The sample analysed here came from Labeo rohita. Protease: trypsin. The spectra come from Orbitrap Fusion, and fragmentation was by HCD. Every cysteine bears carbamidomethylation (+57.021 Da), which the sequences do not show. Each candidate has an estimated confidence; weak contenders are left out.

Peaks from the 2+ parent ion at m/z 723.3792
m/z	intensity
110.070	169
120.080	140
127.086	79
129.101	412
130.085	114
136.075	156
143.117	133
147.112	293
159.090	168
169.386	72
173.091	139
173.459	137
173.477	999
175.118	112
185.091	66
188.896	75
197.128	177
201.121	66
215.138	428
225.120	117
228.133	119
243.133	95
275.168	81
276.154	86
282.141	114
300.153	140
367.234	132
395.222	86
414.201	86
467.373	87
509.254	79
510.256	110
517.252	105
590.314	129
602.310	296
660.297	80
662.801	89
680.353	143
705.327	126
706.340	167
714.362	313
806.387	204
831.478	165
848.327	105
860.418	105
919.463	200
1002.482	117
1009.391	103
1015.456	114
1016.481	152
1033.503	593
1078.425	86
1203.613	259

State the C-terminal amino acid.
Lysine, K.

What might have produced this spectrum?
EIGINLTDKDAEK (0.99)

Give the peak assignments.
mz,ion
129.101,y1-H2O+
130.085,y1-NH3+
147.112,y1+
215.138,a2+
225.120,b2-H2O+
228.133,int. IN
243.133,b2+
276.154,y2+
282.141,b3-H2O+
300.153,b3+
395.222,b4-H2O+
510.256,b5-NH3+
517.252,y9++
590.314,y5+
602.310,y11++
705.327,y6+
714.362,precursor-H2O++
806.387,y7+
919.463,y8+
1016.481,y9-NH3+
1033.503,y9+
1203.613,y11+

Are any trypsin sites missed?
missed=1; after K9.

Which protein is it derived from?
Calcium-binding mitochondrial carrier protein SCaMC-1 (H4Q32_014938, A0ABQ8LN75), residues 160 to 172; it is shared, with other genes numbering 1.